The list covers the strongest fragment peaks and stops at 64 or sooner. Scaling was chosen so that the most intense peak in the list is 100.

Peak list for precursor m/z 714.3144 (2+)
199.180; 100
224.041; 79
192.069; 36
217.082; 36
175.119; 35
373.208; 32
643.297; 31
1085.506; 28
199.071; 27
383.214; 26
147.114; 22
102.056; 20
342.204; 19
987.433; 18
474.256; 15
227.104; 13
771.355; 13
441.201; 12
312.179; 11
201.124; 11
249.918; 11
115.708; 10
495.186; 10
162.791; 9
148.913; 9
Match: [Gln->pyro-Glu]-QLSESEQEMAHR [very strong, 99%]
Modifications: cyclisation to pyroglutamate on the N-terminus
Mass error: -0.3 ppm
Explained intensity: 26%
Cleavages seen: 6 of 11
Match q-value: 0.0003
Source protein: DNA repair protein RecN (recN, P17894)
Protein positions: 178-189
Taxon: Bacillus subtilis
Fragment ions:
199.180; 100 = ?
224.041; 79 = ?
192.069; 36 = ?
217.082; 36 = ?
175.119; 35 = y(1)+
373.208; 32 = ?
643.297; 31 = y(5)+
1085.506; 28 = ?
199.071; 27 = ?
383.214; 26 = y(3)+
147.114; 22 = ?
102.056; 20 = immonium E
342.204; 19 = ?
987.433; 18 = y(8)+
474.256; 15 = ?
227.104; 13 = ?
771.355; 13 = y(6)+
441.201; 12 = b(4)+
312.179; 11 = y(2)+
201.124; 11 = ?
249.918; 11 = ?
115.708; 10 = ?
495.186; 10 = ?
162.791; 9 = ?
148.913; 9 = ?

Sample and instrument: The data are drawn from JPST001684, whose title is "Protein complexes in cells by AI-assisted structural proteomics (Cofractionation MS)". The sample was taken from Bacillus subtilis subsp. subtilis str. 168. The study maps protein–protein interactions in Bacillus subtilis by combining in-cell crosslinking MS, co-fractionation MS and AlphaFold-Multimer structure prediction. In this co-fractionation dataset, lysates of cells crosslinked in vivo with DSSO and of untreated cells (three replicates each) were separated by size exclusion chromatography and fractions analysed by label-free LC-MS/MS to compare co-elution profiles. Conditions of this sample: strain: 168. Peptides were produced with trypsin as the protease. Analysis was carried out on Q Exactive.